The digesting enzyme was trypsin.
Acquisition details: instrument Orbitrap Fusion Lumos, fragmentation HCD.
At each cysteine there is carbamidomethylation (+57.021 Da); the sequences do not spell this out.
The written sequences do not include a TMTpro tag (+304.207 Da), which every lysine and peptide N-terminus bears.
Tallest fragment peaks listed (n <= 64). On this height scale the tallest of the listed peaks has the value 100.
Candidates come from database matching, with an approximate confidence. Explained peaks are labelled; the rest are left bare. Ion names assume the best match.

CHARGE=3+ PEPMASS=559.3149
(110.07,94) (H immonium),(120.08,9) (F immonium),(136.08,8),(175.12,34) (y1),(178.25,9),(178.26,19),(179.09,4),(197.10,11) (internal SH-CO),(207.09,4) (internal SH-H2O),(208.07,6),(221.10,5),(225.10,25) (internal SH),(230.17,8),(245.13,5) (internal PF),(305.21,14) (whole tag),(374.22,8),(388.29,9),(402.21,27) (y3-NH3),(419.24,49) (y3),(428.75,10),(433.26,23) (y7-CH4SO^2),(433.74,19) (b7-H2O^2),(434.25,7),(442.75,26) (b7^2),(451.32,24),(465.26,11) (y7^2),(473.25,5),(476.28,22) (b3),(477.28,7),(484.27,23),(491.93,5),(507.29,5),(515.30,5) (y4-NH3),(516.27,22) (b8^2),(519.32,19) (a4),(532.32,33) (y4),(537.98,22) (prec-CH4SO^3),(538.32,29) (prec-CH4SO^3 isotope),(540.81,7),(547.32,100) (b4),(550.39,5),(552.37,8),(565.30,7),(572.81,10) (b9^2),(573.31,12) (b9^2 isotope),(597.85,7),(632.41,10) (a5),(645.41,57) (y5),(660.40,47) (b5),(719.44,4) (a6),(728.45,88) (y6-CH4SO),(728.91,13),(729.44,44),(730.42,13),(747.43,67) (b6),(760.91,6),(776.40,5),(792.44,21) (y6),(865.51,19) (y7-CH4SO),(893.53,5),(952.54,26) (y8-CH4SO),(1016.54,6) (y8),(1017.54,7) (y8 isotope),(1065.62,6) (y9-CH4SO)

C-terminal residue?
Arginine, R.

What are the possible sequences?
GGGAISHM(+15.99)LLPFR - very high, 99%

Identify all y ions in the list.
y1, y3, y4, y5, y6, y7 and y8.

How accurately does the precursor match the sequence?
Expected m/z 559.3140; deviation +1.7 ppm.

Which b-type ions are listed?
b3, b4, b5, b6, b7, b8 and b9.

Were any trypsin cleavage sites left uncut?
Zero missed sites.